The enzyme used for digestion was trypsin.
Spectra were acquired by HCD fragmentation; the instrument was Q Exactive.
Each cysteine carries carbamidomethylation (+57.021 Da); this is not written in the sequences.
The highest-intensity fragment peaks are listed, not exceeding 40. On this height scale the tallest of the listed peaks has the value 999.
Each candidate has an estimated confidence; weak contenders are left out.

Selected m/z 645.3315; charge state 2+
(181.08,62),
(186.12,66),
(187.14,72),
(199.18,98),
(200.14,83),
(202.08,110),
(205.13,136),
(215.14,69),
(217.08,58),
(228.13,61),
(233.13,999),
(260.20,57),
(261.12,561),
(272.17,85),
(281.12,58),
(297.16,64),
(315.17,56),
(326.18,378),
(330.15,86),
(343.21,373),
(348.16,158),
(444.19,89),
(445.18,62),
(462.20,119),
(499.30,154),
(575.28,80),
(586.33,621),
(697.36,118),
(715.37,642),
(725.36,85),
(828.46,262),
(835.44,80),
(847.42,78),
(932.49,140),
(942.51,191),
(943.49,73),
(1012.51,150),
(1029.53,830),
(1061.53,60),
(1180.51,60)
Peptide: [+26.0157]-YASNLESGVPAR
Estimated confidence: 85%
Monoisotopic mass: 1288.6412 Da | Mass error: +5.6 ppm | Share of listed intensity explained: 82% | Observed mass: 1288.648 Da | Residues whose order the peaks leave open: Y1-A2, G8-V9, P10-R12
Fragment ions:
343.21 → y3+ +PAR
499.30 → y5+ +GV
586.33 → y6+ +S
715.37 → y7+ +E
828.46 → y8+ +L
942.51 → y9+ +N
1029.53 → y10+ +S
261.12 → b2+ +[+26.0157]-YA
348.16 → b3+ +S
462.20 → b4+ +N
575.28 → b5+ +L
326.18 → y3-NH3+
697.36 → y7-H2O+
1012.51 → y10-NH3+
330.15 → b3-H2O+
444.19 → b4-H2O+
233.13 → a2+
200.14 → NL-CO internal
202.08 → SN internal
217.08 → ES internal
228.13 → NL internal
297.16 → SNL-H2O internal
315.17 → SNL internal